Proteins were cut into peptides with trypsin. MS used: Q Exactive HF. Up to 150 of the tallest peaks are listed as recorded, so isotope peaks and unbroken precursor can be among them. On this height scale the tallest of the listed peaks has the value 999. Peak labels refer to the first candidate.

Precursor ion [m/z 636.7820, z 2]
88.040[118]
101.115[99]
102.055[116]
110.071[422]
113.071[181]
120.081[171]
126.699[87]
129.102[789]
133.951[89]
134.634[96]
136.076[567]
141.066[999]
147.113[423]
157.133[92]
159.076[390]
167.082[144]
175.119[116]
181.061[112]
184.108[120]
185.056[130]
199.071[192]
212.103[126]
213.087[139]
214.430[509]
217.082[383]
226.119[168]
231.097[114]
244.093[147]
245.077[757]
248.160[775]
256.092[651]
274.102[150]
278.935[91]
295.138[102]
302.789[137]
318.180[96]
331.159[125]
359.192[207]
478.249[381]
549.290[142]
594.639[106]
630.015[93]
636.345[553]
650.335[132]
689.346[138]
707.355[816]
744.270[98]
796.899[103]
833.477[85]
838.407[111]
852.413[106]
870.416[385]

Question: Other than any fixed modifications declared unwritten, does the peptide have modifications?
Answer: No, there is none to report.

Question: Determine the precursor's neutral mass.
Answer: 1271.549 Da = 2 × (m/z − 1.00728).

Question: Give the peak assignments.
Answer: 147.11 -> y1 +K; 248.16 -> y2 +T; 478.25 -> y4 +TE; 549.29 -> y5 +A; 650.34 -> y6 +T; 707.36 -> y7 +G; 870.42 -> y8 +Y; 159.08 -> b2 +GT; 274.10 -> b3 +D; 129.10 -> y1-H2O; 359.19 -> y3-H2O; 689.35 -> y7-H2O; 852.41 -> y8-H2O; 141.07 -> b2-H2O; 256.09 -> b3-H2O; 199.07 -> int. TD-H2O; 213.09 -> int. TE-H2O; 217.08 -> int. TD; 231.10 -> int. TE; 245.08 -> int. DE; 331.16 -> int. GTAT; 88.04 -> imm D; 102.06 -> imm E; 136.08 -> imm Y

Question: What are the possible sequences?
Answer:
#1 GTDEYGTATETK, probability 99%